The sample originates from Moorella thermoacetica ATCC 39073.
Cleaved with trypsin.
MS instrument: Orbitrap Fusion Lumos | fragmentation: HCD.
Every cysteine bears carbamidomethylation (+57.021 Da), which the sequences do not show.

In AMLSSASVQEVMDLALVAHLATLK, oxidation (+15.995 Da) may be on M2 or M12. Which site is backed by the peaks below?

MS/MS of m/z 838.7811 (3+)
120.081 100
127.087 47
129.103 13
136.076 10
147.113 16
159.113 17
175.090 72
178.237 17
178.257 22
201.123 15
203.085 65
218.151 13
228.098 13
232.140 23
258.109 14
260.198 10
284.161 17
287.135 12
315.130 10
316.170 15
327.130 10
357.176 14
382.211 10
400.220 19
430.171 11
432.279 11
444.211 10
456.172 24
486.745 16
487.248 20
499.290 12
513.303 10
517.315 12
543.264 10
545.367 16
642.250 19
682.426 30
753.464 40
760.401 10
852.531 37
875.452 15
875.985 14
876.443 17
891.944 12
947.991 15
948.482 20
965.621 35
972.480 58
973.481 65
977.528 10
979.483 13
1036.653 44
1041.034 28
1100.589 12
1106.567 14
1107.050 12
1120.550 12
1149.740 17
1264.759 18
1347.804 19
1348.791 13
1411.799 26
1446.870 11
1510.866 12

b2 at 203.085, b3 at 316.170 and y13 at 1411.799 can be explained by M12 but not by M2. AMLSSASVQEVM[Oxidation]DLALVAHLATLK, with M12 as the site.

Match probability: 0.99
Identified fragments:
175.090: a2
203.085: b2
1036.653: y10
753.464: y7
852.531: y8
965.621: y9
682.426: y6
1411.799: y13
1347.804: y13-CH4SO
1264.759: y12
1149.740: y11
147.113: y1
545.367: y5
316.170: b3
357.176: VQE internal
129.103: y1-H2O
1510.866: y14
432.279: y4
1446.870: y14-CH4SO
444.211: SVQE internal
543.264: b6-H2O
260.198: y2